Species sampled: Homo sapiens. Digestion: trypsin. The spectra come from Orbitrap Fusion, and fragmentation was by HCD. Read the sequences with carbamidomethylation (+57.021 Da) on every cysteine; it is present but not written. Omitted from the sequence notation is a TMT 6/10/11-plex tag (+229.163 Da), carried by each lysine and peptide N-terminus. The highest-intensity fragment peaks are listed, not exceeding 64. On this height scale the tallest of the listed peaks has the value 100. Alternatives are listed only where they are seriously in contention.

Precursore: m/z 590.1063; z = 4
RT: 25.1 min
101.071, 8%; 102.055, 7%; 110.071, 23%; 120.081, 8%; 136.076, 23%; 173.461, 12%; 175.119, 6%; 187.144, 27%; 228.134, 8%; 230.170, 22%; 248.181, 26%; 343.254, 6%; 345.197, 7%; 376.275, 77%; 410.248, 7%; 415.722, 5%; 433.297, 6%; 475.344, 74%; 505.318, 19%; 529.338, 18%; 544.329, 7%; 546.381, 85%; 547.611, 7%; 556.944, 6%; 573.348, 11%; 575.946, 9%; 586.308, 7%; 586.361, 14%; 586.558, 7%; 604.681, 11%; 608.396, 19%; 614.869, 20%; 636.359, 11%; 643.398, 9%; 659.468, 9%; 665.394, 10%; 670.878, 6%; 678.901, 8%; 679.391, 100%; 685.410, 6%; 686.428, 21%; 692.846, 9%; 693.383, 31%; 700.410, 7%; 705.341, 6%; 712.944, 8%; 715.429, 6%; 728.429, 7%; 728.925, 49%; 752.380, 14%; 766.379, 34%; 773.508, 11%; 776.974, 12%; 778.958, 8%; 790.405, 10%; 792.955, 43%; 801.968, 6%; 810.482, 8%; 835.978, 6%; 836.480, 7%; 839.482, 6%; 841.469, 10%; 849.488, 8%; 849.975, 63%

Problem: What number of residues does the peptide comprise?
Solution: Its length is 15 residues.

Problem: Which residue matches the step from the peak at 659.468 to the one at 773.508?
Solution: The gap comes to 114.040. The residue that fits is asparagine (N), residue mass 114.043.

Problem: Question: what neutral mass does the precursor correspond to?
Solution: 2356.396 Da; that is (m/z − 1.00728) times 4.

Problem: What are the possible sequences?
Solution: LLEDKNGEVQNLAVK
Reliability: very high, 99%

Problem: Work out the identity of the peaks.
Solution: 101.071 (imm Q) | 102.055 (imm E) | 228.134 (int. VQ) | 230.170 (tag ion) | 343.254 (b1+) | 376.275 (y1+) | 475.344 (y2+) | 529.338 (b5++) | 546.381 (y3+) | 586.361 (b6++) | 614.869 (b7++) | 659.468 (y4+) | 670.878 (b8-NH3++) | 679.391 (b8++) | 700.410 (b4+) | 728.925 (b9++) | 773.508 (y5+) | 792.955 (b10++) | 841.469 (b11-NH3++) | 849.975 (b11++)

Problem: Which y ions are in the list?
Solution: y1, y2, y3, y4 and y5.